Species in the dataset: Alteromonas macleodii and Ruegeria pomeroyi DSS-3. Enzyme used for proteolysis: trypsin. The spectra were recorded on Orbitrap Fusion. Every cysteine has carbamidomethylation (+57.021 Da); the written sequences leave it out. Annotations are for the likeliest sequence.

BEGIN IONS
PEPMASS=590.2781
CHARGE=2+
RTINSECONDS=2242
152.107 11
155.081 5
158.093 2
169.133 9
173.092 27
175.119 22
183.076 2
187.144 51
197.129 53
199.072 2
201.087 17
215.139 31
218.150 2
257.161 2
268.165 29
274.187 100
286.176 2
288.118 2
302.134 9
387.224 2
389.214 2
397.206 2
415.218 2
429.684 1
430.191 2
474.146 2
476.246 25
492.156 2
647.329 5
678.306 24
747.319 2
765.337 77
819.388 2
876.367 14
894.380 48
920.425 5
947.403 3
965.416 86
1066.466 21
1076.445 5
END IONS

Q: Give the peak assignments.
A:
175.119  y1+ +R
274.187  y2+ +V
389.214  y3+ +D
476.246  y4+ +S
678.306  y6+ +SD
765.337  y7+ +S
894.380  y8+ +E
965.416  y9+ +A
1066.466  y10+ +T
215.139  b2+ +LT
286.176  b3+ +A
415.218  b4+ +E
158.093  y1-NH3+
257.161  y2-NH3+
747.319  y7-H2O+
876.367  y8-H2O+
947.403  y9-H2O+
197.129  b2-H2O+
268.165  b3-H2O+
397.206  b4-H2O+
187.144  a2+
387.224  a4+
155.081  internal-TA-H2O
173.092  internal-TA
183.076  internal-AE-H2O
201.087  internal-AE
288.118  internal-AES
302.134  internal-TAE

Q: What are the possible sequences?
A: LTAESSDSDVR (confidence 99%)